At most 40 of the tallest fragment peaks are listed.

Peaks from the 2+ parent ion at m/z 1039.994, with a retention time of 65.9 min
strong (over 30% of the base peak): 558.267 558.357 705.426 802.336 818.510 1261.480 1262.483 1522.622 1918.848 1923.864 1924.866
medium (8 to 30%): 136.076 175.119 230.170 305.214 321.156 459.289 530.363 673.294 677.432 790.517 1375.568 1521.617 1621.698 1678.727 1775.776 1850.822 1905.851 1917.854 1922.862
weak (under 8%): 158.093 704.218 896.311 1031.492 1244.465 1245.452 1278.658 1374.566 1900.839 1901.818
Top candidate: [+304.2071]-PGVFIPSC[+57.0215]DEDGYYR
Confidence in the match: 99%
Modified residues: a TMTpro tag on the N-terminus and carbamidomethylation on C8
Elemental formula: C87[13C]7H136N20[15N]2O29S
Share of listed intensity explained: 57%
Taxon: Mus musculus
Precursor neutral mass: 2077.973 Da
Peak annotations: 136.076 is imm. Y, 158.093 is y1-NH3, 175.119 is y1, 305.214 is tag ion, 321.156 is y2-NH3, 459.289 is b2, 530.363 is a3, 558.267 is y4, 558.357 is b3, 673.294 is y5, 677.432 is a4, 704.218 is internal-PSC[+57.0215]DED, 705.426 is b4, 790.517 is a5, 802.336 is y6, 818.510 is b5, 1261.480 is y10, 1262.483 is y10 iso1, 1374.566 is y11

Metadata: This one is from Mus musculus. Recorded for this sample: extract: streptavidin-enriched biotinylated proteins; fraction: fraction 5. The proteins had been digested by trypsin. Method used for fragmentation: HCD.